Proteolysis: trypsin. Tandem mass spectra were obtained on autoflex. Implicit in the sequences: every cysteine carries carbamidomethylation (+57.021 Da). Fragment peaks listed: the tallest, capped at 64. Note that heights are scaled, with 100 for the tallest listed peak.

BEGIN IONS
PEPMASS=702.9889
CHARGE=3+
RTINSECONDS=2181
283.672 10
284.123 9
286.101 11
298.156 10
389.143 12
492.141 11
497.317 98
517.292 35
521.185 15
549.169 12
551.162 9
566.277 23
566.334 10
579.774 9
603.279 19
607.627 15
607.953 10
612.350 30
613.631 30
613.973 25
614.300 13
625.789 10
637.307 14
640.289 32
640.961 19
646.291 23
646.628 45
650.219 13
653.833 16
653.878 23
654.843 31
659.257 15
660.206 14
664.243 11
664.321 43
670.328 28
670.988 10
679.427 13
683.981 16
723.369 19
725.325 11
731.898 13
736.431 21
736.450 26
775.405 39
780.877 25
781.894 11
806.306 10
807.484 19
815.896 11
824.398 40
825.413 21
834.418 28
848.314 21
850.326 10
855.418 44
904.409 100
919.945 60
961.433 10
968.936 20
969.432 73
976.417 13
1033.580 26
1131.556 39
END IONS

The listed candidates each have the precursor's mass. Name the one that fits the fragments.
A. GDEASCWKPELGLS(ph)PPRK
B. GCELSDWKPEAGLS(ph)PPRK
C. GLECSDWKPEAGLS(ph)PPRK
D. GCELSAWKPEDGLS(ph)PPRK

Candidate C.

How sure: 99%
Peak assignments:
497.317	y4
664.321	y5
834.418	y7
1131.556	y10
566.277	y10++
723.369	y12++
780.877	y13++
824.398	y14++
904.409	y15++
603.279	y15+++
968.936	y16++
646.291	y16+++
683.981	y17+++
848.314	b7
976.417	b8
566.334	y5-H3PO4
283.672	y5-H3PO4++
679.427	y6-H3PO4
736.450	y7-H3PO4
807.484	y8-H3PO4
1033.580	y10-H3PO4
517.292	y10-H3PO4++
731.898	y13-H3PO4++
775.405	y14-H3PO4++
815.896	y14-NH3++
855.418	y15-H3PO4++
919.945	y16-H3PO4++
670.328	precursor-H3PO4+++
389.143	internal SDW
492.141	internal ECSD
646.628	y16+++ 13C